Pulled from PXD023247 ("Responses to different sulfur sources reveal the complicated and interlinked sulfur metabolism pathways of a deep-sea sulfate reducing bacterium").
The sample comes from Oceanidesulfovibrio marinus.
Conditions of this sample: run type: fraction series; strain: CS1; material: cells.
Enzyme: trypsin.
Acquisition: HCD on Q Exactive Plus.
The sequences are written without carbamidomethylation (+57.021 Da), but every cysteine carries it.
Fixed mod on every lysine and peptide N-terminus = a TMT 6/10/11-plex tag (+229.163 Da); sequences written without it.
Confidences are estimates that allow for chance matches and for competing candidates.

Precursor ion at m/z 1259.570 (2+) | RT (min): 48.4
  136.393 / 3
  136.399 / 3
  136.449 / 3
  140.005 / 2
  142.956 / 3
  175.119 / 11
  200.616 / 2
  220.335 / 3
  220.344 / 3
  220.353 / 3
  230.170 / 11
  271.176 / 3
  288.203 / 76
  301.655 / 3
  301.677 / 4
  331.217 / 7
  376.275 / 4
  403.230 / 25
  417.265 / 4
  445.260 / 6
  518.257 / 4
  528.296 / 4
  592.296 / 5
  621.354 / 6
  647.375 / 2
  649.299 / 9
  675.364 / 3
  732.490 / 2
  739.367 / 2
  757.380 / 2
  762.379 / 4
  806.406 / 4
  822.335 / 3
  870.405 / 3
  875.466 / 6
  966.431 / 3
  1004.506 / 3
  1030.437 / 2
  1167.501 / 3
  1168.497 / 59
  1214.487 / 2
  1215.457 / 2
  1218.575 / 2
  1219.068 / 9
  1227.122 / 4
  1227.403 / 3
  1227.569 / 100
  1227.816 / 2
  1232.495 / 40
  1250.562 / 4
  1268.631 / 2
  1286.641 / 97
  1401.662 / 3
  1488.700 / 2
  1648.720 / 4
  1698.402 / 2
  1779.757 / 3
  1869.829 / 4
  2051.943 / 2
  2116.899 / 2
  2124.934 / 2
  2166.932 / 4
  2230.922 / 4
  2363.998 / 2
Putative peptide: TNM[Oxidation]FMCSDPGQELIMDDLR (0.99)
Modifications: oxidation on M3
Formula: C101[13C]4H169N26[15N]O36S4
Theoretical neutral mass: 2517.1211 Da
Explained intensity: 86%
Bonds covered: 16 of 18
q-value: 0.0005
Measured neutral mass: 2517.125 Da
Order not fixed by the main ion series: P9-Q11
Matched peaks: y1 175.119 | whole tag 230.170 | y2-NH3 271.176 | y2 288.203 | b1 331.217 | y3 403.230 | a2 417.265 | b2 445.260 | y4 518.257 | b3-CH4SO 528.296 | b3 592.296 | y5 649.299 | b4-CH4SO 675.364 | b4 739.367 | y6 762.379 | b5-CH4SO 806.406 | b5 870.405 | y7 875.466 | b6-CH4SO 966.431 | y8 1004.506 | b6 1030.437 | b8-CH4SO 1168.497 | b8-H2O 1214.487 | b8-NH3 1215.457 | precursor-CH4SO++ 1227.569 | b8 1232.495 | precursor-H2O++ 1250.562 | y11-H2O 1268.631 | y11 1286.641 | y12 1401.662 | y13 1488.700 | y14 1648.720 | y15 1779.757 | b14 1869.829 | b17-CH4SO 2166.932 | b17 2230.922